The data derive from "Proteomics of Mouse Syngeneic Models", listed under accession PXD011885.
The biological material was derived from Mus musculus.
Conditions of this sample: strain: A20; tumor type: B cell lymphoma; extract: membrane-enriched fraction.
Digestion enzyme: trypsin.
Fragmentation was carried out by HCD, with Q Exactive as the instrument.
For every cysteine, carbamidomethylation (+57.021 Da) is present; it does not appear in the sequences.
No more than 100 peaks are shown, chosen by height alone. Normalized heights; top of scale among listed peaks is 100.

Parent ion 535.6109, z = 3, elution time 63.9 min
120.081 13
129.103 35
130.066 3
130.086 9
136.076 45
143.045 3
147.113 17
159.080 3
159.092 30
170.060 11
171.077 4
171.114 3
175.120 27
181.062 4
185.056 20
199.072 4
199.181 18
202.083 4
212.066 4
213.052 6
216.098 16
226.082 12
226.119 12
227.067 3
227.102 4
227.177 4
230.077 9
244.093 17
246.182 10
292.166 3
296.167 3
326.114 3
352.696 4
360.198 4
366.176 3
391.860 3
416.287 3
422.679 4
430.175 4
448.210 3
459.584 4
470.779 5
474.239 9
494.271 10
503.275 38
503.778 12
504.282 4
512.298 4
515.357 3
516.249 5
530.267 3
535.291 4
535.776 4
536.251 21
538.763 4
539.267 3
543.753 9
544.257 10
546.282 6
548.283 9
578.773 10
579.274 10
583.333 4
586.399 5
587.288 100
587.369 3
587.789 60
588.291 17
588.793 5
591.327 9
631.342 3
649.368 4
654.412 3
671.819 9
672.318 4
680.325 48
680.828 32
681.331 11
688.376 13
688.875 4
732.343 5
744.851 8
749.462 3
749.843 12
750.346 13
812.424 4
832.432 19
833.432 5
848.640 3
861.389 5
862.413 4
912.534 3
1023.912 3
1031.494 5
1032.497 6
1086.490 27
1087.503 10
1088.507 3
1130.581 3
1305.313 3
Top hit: DNPQTHYYAVAVVK
How sure: almost certain, 99%
Formula: C73H109N19O22
Theoretical neutral mass: 1603.7995 Da
Precursor error: +7.1 ppm
Share of listed intensity explained: 27%
Cleavages seen: 8 of 13
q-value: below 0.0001
Protein match: Serotransferrin (TF, Q29443)
Residues: 107-120
Species: Bos taurus
Observed mass: 1603.811 Da
Residues the ladder does not order: D1-N2, P3-H6, A11-V12
Assigned peaks: 147.113 y1+; 246.182 y2+; 416.287 y4+; 515.357 y5+; 586.399 y6+; 749.462 y7+; 912.534 y8+; 688.376 y12++; 230.077 b2+; 680.325 b12++; 129.103 y1-H2O+; 130.086 y1-NH3+; 631.342 y11-NH3++; 212.066 b2-H2O+; 213.052 b2-NH3+; 671.819 b12-NH3++; 202.083 a2+; 136.076 immonium Y; 672.318 b12-NH3++ 13C; 680.828 b12++ 13C; 681.331 b12++ 13C2; 688.875 y12++ 13C